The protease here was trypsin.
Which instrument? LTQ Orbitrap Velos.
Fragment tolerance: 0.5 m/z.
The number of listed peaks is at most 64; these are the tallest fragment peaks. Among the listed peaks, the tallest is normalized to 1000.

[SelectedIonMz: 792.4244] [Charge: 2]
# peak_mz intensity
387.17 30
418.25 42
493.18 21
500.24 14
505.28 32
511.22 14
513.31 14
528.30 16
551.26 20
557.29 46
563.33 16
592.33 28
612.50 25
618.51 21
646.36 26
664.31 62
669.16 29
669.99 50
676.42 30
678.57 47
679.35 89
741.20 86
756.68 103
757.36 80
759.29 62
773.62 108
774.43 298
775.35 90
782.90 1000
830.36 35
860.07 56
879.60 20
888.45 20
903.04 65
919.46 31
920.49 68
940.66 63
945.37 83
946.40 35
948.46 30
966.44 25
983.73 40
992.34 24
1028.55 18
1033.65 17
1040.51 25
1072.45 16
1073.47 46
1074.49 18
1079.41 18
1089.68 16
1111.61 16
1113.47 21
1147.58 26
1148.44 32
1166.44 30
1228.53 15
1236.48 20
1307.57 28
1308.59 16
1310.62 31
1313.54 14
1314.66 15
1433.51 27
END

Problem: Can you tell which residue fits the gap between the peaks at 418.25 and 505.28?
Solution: The spacing comes out at 87.03. That corresponds to serine (S), residue mass 87.03.

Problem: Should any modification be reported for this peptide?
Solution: Yes, modified as follows: carbamidomethylation on C1 and a SILAC label on K14.

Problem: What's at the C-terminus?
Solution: K (lysine).

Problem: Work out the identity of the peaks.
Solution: 418.25 = y4; 505.28 = y5 +S; 592.33 = y6 +S; 679.35 = y7 +S; 920.49 = y9 +LQ; 1147.58 = y11 +NL; 1310.62 = y12 +Y; 664.31 = b5; 992.34 = b8 +LQS; 1166.44 = b10 +SS; 646.36 = b5-H2O; 759.29 = b6-H2O; 1148.44 = b10-H2O

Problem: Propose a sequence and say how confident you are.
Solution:
1. C(+57.02)IYNLLQSSSPAVK(+4.03): 99%